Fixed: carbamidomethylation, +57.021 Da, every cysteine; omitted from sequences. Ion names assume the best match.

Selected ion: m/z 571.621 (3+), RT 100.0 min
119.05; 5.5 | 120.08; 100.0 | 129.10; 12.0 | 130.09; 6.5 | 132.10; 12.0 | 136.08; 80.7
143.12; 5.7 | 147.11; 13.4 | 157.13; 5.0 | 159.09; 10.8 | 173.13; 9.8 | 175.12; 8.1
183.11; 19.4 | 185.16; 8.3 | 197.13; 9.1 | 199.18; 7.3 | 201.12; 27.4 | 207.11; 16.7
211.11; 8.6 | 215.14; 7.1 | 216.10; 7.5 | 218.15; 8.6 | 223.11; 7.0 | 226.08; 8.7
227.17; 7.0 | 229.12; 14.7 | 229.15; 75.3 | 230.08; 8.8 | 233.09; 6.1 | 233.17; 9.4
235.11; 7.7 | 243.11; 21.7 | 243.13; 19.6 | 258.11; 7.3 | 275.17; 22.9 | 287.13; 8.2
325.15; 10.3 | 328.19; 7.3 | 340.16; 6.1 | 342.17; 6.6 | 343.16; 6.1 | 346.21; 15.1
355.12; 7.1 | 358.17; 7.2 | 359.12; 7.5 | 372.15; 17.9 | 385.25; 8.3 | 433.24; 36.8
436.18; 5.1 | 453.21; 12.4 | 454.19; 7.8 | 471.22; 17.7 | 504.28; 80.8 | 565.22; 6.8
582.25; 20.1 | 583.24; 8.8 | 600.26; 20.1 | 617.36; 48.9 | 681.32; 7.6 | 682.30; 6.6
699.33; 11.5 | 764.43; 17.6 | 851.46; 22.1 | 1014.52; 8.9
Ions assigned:
| m/z | ion |
|---|---|
| 147.11 | y1 |
| 218.15 | y2 |
| 275.17 | y3 |
| 346.21 | y4 |
| 433.24 | y5 |
| 504.28 | y6 |
| 617.36 | y7 |
| 764.43 | y8 |
| 851.46 | y9 |
| 1014.52 | y10 |
| 229.12 | b2 |
| 343.16 | b3 |
| 471.22 | b4 |
| 600.26 | b5 |
| 699.33 | b6 |
| 129.10 | y1-H2O |
| 130.09 | y1-NH3 |
| 211.11 | b2-H2O |
| 325.15 | b3-H2O |
| 453.21 | b4-H2O |
| 454.19 | b4-NH3 |
| 582.25 | b5-H2O |
| 681.32 | b6-H2O |
| 682.30 | b6-NH3 |
| 201.12 | a2 |
| 207.11 | int SF-CO |
| 216.10 | int SAG |
| 235.11 | int SF |
| 243.11 | int NQ |
| 258.11 | int QE |
| 287.13 | int ASAG |
| 342.17 | int VNQ |
| 372.15 | int NQE |
| 120.08 | immonium F |
| 136.08 | immonium Y |
Assignment: EVNQEVYSFLASAGAK (prob. 99%)
Chemical formula: C76H117N19O26; Intensity explained: 70%; Bond coverage: 14 of 15; Organism: Danio rerio

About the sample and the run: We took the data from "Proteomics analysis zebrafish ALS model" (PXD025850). Sample source (organism): Danio rerio. Recorded for this sample: material: whole larvae; time: 6 days post fertilization. Peptides were generated by digestion with trypsin. Instrument | Q Exactive.